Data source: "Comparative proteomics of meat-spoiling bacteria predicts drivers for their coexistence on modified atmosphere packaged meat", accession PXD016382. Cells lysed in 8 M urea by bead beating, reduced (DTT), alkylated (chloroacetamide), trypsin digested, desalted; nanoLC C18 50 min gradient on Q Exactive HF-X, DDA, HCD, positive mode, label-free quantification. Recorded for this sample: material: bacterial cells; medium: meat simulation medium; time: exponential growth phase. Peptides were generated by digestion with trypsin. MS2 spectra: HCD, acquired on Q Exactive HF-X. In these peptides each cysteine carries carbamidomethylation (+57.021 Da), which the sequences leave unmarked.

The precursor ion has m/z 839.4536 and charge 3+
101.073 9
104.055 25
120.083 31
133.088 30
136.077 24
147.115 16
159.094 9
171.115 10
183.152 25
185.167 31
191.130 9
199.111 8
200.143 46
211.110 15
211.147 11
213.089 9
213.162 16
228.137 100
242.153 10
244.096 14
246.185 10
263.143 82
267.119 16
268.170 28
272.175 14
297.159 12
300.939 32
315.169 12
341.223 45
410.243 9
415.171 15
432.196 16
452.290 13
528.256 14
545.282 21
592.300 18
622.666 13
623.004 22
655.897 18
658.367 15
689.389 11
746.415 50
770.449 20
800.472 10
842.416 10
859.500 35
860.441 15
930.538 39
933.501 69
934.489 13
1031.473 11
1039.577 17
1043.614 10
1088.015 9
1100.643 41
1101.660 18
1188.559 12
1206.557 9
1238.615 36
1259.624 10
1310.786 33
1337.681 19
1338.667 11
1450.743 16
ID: QTMAIISDMSQPLGLAIGNSLEVK
Reliability: 99%
Precursor mass error: +14.4 ppm
Share of listed intensity explained: 35%
Bond coverage: 12 of 23
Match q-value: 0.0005
Neutral mass: 2515.339 Da
Fragment ions:
| m/z | ion |
|---|---|
| 147.12 | y1 |
| 246.19 | y2 |
| 689.39 | y6 |
| 746.42 | y7 |
| 859.50 | y8 |
| 930.54 | y9 |
| 1043.61 | y10 |
| 1100.64 | y11 |
| 1310.79 | y13 |
| 655.90 | y13++ |
| 432.20 | b4 |
| 545.28 | b5 |
| 658.37 | b6 |
| 1206.56 | b11 |
| 213.09 | b2-NH3 |
| 415.17 | b4-NH3 |
| 528.26 | b5-NH3 |
| 842.42 | b8-H2O |
| 1188.56 | b11-H2O |
| 101.07 | a1 |
| 242.15 | int GLA |
| 268.17 | int PLG |
| 297.16 | int NSL-H2O |
| 315.17 | int NSL |
| 452.29 | int PLGLA |
| 104.06 | imm(M) |